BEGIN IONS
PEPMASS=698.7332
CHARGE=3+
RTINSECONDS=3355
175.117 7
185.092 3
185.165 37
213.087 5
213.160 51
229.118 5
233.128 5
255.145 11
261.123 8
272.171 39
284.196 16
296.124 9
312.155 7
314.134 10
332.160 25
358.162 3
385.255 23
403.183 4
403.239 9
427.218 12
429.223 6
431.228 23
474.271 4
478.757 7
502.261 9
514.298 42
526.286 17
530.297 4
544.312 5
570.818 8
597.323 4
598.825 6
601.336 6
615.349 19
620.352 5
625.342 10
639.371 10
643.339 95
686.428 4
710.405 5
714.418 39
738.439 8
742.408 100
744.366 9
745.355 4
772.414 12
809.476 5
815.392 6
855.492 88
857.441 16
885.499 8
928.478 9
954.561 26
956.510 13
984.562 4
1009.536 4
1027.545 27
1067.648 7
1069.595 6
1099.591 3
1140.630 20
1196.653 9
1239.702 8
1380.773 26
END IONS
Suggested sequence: VLAPYAVPSELVLVEEIPR, secure, 99%
PTMs: none; Formula: C98H160N22O28; Precursor mass error: +0.3 ppm; Intensity explained: 79%; Backbone bonds with an ion: 14 of 18; Protein match: Malonate--CoA ligase ACSF3, mitochondrial (ACSF3, Q4G176); Location: 540-558; Precursor neutral mass: 2093.178 Da
Marked peaks: [(742.41, "y6"), (643.34, "y5"), (855.49, "y7"), (213.16, "b2"), (514.30, "y4"), (272.17, "y2"), (714.42, "b7"), (185.17, "a2"), (1027.55, "b10"), (1380.77, "y12"), (954.56, "y8"), (332.16, "internal APY"), (431.23, "internal PYAV"), (385.26, "y3"), (1140.63, "b11"), (615.35, "b6"), (526.29, "internal PSELV"), (284.20, "b3"), (427.22, "internal PSEL"), (255.15, "y2-NH3"), (314.13, "internal PSE"), (639.37, "internal PSELVL"), (296.12, "internal PSE-H2O"), (1239.70, "b12"), (261.12, "internal PY"), (175.12, "y1"), (1067.65, "y9"), (233.13, "internal PY-CO"), (544.31, "b5"), (229.12, "internal VE"), (1009.54, "b10-H2O"), (185.09, "internal PS"), (358.16, "internal VEE")]

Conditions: Sample organism: Homo sapiens. Fragmentation mode: HCD.